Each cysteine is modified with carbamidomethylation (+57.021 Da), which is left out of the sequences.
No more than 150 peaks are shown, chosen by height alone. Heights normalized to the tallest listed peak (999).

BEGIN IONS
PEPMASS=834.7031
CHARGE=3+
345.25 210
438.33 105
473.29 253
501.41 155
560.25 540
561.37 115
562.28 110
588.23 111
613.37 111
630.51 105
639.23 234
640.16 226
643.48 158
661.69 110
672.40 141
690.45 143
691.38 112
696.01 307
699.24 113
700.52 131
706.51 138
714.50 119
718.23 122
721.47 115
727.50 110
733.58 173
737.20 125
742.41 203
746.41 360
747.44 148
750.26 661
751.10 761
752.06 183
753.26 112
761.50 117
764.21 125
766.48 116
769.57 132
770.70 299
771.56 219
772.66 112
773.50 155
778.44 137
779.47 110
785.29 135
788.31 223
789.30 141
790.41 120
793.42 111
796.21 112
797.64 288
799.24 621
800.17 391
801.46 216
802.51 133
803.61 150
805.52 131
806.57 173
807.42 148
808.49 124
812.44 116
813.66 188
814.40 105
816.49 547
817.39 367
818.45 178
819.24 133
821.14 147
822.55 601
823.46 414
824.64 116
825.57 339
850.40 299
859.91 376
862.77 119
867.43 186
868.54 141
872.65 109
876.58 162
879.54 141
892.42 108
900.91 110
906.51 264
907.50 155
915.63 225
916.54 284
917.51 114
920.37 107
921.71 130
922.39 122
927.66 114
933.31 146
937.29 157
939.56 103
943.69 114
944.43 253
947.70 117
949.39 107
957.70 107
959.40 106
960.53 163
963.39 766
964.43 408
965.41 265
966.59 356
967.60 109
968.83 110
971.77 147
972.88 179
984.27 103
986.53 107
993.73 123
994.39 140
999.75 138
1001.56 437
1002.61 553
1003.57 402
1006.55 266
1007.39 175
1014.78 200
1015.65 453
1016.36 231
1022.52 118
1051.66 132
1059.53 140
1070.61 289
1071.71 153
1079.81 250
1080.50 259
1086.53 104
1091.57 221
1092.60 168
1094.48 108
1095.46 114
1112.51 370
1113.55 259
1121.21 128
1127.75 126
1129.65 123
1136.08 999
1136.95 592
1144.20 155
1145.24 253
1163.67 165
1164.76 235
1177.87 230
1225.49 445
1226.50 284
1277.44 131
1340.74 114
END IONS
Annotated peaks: 560.25 (y5) | 746.41 (y6 +W) | 906.51 (y7 +C) | 963.39 (y8 +G) | 1091.57 (y9 +Q) | 1277.44 (y11 +DA) | 639.23 (y11 2+) | 696.01 (y12 2+ +I) | 769.57 (y13 2+ +F) | 876.58 (y15 2+ +VD) | 1144.20 (y19 2+) | 588.23 (b5) | 751.10 (b6 +Y) | 850.40 (b7 +V) | 1112.51 (b9 +DF) | 1225.49 (b10 +I) | 613.37 (b10 2+) | 706.51 (b12 2+ +DA) | 799.24 (b14 2+ +QG) | 1136.08 (b19 2+) | 1164.76 (b20 2+ +G) | 345.25 (y3 or b3) | 473.29 (y4 or b4) | 1015.65 (y17 2+ or b17 2+) | 561.37 (y5 iso1) | 747.44 (y6 iso1) | 752.06 (b6 iso1) | 907.50 (y7 iso1) | 964.43 (y8 iso1) | 1092.60 (y9 iso1) | 1113.55 (b9 iso1) | 1226.50 (b10 iso1)
Suggested sequence: TNEQDYVDFIDAQGCWSQLGR (prob. 99%)
PTMs: only the fixed ones
Elemental formula: C107H156N30O38S
Error: -1.7 ppm
Observed mass: 2501.087 Da
Order not shown by the fragments: T1-N2, E3-D5, D11-A12, S17-L19

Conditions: The sample comes from Magallana gigas. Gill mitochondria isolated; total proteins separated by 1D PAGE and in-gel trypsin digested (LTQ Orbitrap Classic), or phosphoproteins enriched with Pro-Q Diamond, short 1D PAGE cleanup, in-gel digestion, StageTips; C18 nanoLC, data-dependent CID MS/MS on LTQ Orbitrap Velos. Recorded for this sample: material: gill mitochondria; extract: phosphoprotein-enriched mitochondrial proteins. enzyme=trypsin. Low-resolution MS/MS; allow 0.5 m/z on fragment masses.